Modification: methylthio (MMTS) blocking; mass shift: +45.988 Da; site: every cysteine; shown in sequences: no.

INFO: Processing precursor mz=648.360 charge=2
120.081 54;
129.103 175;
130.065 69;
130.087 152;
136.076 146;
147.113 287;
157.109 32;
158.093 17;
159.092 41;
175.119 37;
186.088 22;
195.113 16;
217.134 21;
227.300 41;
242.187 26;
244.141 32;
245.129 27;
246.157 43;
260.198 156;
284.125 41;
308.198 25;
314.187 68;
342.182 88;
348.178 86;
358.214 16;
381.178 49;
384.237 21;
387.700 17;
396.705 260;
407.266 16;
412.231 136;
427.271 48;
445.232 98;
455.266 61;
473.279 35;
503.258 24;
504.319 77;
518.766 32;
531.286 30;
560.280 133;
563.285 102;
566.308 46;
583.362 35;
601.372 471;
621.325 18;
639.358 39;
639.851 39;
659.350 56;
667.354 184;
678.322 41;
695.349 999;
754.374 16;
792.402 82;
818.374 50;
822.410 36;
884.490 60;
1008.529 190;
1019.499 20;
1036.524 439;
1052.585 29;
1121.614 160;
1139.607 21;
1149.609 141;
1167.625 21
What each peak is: 120.08 Imm-F, 129.10 y1-H2O, 130.09 y1-NH3, 147.11 y1, 195.11 int(PP), 217.13 int(PF-CO), 242.19 y2-H2O, 244.14 b2, 245.13 int(PF), 260.20 y2, 284.13 int(PGE), 342.18 int(PPF), 348.18 b7^2, 358.21 int(PFI), 381.18 int(PGEP), 384.24 a4, 387.70 b8-H2O^2, 396.71 b8^2, 407.27 y3, 412.23 b4, 445.23 b9^2, 455.27 int(PPFI), 504.32 y4, 518.77 b10^2, 566.31 b6, 601.37 y5, 639.36 precursor-H2O^2, 639.85 precursor-NH3^2, 667.35 a7, 678.32 b7-NH3, 695.35 b7, 792.40 b8, 884.49 y8, 1008.53 a10, 1019.50 b10-NH3, 1036.52 b10, 1052.59 y10, 1121.61 a11, 1139.61 y11, 1149.61 b11
Peptide: RSPAPGEPPFIK
Match confidence: 0.99
Molecular formula: C60H94N16O16
Calculated mass: 1294.7034 Da
Backbone bonds with an ion: 9 of 11
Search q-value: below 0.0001
Measured neutral mass: 1294.705 Da
Cleavage: one end was not made by the enzyme
Order not fixed by the main ion series: P3-A4, P5-G6

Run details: The sample material stems from Arabidopsis thaliana. Experimental condition: strain: Col-0; material: seedlings, 7-day-old; extract: streptavidin pull-down of biotinylated proteins, on-bead trypsin digest. The enzyme used for digestion was trypsin. Spectra were acquired by HCD fragmentation; the instrument was Orbitrap Exploris 480.